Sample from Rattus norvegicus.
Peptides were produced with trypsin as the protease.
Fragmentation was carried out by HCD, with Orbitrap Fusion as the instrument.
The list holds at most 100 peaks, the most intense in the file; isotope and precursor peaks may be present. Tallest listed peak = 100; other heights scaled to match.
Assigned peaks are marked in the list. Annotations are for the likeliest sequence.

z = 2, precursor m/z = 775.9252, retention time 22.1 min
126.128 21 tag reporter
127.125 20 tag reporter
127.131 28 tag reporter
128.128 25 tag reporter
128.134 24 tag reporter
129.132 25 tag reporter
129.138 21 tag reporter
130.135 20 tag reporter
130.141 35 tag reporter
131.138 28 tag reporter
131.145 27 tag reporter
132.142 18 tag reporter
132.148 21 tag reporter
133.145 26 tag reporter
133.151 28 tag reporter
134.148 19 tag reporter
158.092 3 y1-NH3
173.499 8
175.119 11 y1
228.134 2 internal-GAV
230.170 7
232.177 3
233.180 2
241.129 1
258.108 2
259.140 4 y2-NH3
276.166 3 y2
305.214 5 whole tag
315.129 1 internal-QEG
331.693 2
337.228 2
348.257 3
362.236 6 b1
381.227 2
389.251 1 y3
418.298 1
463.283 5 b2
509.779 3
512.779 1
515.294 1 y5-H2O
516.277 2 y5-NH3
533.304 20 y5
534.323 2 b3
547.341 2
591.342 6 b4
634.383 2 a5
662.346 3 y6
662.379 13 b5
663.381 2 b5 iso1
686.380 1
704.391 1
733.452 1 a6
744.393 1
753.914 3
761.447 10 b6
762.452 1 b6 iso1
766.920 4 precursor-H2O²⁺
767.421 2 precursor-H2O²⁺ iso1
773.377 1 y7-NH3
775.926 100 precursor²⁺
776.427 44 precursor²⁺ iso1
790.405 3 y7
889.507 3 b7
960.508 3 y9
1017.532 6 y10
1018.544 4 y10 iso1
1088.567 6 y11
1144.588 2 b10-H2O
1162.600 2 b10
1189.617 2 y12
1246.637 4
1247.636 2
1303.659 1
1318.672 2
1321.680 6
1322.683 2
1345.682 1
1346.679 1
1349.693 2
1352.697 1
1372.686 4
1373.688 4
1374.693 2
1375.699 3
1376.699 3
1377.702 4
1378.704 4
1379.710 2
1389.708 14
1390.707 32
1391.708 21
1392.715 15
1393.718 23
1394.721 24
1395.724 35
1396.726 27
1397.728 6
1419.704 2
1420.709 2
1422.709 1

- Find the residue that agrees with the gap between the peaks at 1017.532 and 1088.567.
  Gap 71.035: alanine (A), residue mass 71.037.

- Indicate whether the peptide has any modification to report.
  Affirmative: a TMTpro tag on the N-terminus.

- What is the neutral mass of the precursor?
  Subtract 1.00728 from the m/z and multiply the result by 2: 1549.836 Da.

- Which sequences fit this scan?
  (tmtpro)-GTAGAVQEGSITR
How sure: 99%

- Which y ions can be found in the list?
  y1, y2, y3, y5, y6, y7, y9, y10, y11 and y12.

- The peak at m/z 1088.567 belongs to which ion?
  The peak at m/z 1088.567 is the ion y11, which here means the last 11 residues (AGAVQEGSITR), charge 1+.

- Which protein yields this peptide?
  Nuclear receptor co-repressor 1 (Ncor1, A0ABK0M011), residues 1225 to 1237.

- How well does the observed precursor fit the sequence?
  The calculated m/z comes out at 775.9265, for an error of -1.7 ppm.